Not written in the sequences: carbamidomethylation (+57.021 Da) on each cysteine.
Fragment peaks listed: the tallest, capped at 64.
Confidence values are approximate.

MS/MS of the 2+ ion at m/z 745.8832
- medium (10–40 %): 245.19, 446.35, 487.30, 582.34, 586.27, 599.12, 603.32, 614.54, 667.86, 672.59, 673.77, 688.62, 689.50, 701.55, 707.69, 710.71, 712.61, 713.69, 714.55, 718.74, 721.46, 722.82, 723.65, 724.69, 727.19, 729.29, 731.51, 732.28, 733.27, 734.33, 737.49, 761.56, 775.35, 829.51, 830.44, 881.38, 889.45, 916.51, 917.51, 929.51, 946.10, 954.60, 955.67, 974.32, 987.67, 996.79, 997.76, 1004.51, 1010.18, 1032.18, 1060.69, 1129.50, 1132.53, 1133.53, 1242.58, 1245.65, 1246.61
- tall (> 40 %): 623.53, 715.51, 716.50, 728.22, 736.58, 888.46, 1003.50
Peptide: LMLESSNPEQITK isolated at M+1, 90%
Mods: none
Backbone bonds with an ion: 8 of 12
Measured neutral mass: 1489.752 Da (M+1 peak)
Fragment annotation: y6 at 715.51; y7 at 829.51; y8 at 916.51; y9 at 1003.50; y10 at 1132.53; y11 at 1245.65; y11^2 at 623.53; b2 at 245.19; b4 at 487.30; b7 at 775.35; b10 at 1129.50; b11 at 1242.58; precursor-H2O^2 at 736.58; y6 isotope at 716.50; y7 isotope at 830.44; y8 isotope at 917.51; y9 isotope at 1004.51; y10 isotope at 1133.53; y11 isotope at 1246.61

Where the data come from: The sample originates from Magallana gigas. Digestion of the proteins employed trypsin. MS2 resolution: low (0.5 m/z tolerance).